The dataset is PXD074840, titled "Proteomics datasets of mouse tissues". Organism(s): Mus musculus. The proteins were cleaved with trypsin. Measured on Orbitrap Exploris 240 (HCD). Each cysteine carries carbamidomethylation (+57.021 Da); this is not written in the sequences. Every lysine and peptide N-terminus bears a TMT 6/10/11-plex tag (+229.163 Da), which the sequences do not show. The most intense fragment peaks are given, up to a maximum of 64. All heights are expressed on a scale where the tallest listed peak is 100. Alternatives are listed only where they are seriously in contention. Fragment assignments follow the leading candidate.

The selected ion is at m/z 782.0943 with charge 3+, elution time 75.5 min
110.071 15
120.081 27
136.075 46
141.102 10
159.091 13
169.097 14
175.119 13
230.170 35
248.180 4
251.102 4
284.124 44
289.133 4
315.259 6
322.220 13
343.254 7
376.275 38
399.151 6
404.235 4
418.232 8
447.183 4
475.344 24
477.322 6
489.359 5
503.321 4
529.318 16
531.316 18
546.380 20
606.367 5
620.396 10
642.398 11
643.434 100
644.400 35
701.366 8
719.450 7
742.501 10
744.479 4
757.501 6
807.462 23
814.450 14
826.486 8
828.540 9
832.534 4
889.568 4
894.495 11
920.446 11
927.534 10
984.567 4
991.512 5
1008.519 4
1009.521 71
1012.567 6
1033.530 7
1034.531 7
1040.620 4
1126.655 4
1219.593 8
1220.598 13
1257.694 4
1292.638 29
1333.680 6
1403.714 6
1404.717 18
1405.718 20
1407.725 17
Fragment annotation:
  120.081 Imm-F
  136.075 Imm-Y
  141.102 internal-PA-CO
  169.097 internal-PA
  230.170 intact tag
  251.102 internal-YS
  284.124 internal-DPA
  322.220 y4(2+)
  376.275 y1
  399.151 internal-DPAD
  418.232 b2
  475.344 y2
  503.321 a3
  531.316 b3
  546.380 y3
  643.434 y4
  644.400 b4
  742.501 y5
  807.462 b5
  889.568 y6
  894.495 b6
  991.512 b7-H2O
  1009.521 b7
  1292.638 b10
Sequences that fit:
#1 GMILYSDPADYFVPAVK: 99%
Modified residues: only the fixed ones
Chemical formula: C105[13C]8H172N20[15N]2O29S
Monoisotopic mass: 2343.2590 Da
Matched intensity: 65%
Cleavages seen: 13 of 16
From protein: Glutamate carboxypeptidase 2 (Folh1, O35409)
Order not shown by the fragments: G1-M2, P8-D10
Likely interfering peptide: LGELPSWIMMR, charge 2, m/z 781.43; its peaks: y1 175.119, b3 529.318, b4 642.398, b6 826.486, y7 920.446, b7 1012.567, y8 1033.530, y10 1219.593